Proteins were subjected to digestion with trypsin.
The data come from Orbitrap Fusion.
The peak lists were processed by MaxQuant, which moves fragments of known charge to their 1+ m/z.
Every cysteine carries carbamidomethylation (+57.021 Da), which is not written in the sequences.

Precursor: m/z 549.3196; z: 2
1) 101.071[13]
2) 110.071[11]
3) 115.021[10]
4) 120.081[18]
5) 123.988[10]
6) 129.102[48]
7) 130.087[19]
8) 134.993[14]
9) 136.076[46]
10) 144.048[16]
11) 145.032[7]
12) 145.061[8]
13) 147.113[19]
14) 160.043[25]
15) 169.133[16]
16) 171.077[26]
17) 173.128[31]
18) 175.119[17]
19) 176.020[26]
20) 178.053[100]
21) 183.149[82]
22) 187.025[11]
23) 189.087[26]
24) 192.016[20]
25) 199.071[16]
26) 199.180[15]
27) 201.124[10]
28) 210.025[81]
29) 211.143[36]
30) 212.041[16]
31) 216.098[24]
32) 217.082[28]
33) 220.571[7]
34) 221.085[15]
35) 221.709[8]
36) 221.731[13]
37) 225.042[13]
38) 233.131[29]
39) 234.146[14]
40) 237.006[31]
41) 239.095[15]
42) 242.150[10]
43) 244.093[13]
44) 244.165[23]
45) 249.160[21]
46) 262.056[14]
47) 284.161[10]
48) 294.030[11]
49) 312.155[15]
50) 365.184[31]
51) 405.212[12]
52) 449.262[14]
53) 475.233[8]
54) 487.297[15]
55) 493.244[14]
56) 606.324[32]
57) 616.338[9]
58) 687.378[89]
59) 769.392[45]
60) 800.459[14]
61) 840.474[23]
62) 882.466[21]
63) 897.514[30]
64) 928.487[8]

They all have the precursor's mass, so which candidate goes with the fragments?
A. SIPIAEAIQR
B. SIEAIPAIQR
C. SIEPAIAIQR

The answer is A. Matching b and y ions: 8 for A, 5 for B and 5 for C.

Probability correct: 99%
Labelled peaks:
101.07,immonium Q
173.13,a2
175.12,y1
201.12,b2
449.26,y8^2
487.30,y4
616.34,y5
687.38,y6
800.46,y7
897.51,y8